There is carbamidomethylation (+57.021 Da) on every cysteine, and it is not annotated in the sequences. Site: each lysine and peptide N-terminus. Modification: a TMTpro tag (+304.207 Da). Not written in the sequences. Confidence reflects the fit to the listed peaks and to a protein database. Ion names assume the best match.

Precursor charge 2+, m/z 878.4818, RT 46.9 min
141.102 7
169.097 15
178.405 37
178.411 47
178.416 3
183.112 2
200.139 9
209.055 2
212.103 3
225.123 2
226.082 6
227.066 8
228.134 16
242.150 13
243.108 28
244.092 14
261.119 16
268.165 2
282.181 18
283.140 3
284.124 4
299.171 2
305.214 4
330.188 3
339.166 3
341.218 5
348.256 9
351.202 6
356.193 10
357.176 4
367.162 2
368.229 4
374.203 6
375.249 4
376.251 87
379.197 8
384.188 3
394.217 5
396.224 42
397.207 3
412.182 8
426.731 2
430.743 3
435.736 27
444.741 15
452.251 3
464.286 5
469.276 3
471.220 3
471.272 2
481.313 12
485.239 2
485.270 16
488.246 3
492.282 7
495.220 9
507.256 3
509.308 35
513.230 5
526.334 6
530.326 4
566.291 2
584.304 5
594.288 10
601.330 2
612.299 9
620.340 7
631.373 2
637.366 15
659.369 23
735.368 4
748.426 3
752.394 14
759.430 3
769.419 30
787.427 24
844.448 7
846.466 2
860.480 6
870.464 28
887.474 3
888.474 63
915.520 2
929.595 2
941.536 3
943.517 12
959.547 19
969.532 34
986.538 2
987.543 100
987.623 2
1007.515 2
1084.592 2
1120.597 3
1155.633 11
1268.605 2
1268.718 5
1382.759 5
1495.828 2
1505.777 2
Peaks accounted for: y2 at 261.119 | y3 at 374.203 | y4 at 488.246 | y5 at 601.330 | y7 at 769.419 | y9 at 969.532 | b1 at 376.251 | b3 at 530.326 | b4 at 659.369 | b5 at 787.427 | b6 at 888.474 | b7 at 987.543 | b8 at 1084.592 | b9 at 1155.633 | b10 at 1268.718 | b11 at 1382.759 | y2-H2O at 243.108 | y2-NH3 at 244.092 | y3-H2O at 356.193 | y3-NH3 at 357.176 | y4-NH3 at 471.220 | y5-NH3 at 584.304 | y7-NH3 at 752.394 | b6-H2O at 870.464 | a1 at 348.256 | a4 at 631.373 | a5 at 759.430 | a6 at 860.480 | a7 at 959.547 | internal PA-CO at 141.102 | internal PA at 169.097 | internal LN-CO at 200.139 | internal LN at 228.134 | internal LQ at 242.150 | internal VPA at 268.165 | internal PAL at 282.181 | internal PGE at 284.124 | internal ALN at 299.171 | internal LNL at 341.218 | internal PALN at 396.224 | internal PGEQ at 412.182 | internal LNLQ at 469.276 | internal PALNL at 509.308 | internal PGEQT at 513.230 | internal PGEQTV at 612.299 | internal PALNLQ at 637.366 | intact tag at 305.214
Peptide: APGEQTVPALNLQN
Reliability: 0.99
Other candidates: none in contention
Modifications: only the fixed ones; Formula: C70[13C]7H127N19[15N]2O25; Calculated monoisotopic mass: 1754.9488 Da; Precursor error: +0.2 ppm; Bond coverage: 11 of 13; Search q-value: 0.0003; Observed mass: 1754.949 Da; Cleavage: one end was not made by the enzyme; Residues whose order the peaks leave open: P2-G3, Q13-N14

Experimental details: Biological source: Homo sapiens. HCT116 NP-40 lysates treated 30 min with 1 mM metabolite or water, heated 48-58 °C, soluble fraction pooled, SP3 trypsin/LysC digestion, TMTpro labelling, basic RP fractionation (12 fractions), nanoLC-MS/MS on Orbitrap Fusion Lumos, HCD MS2. Digestion enzyme: trypsin. Instrument = Orbitrap Fusion Lumos; fragmentation = HCD.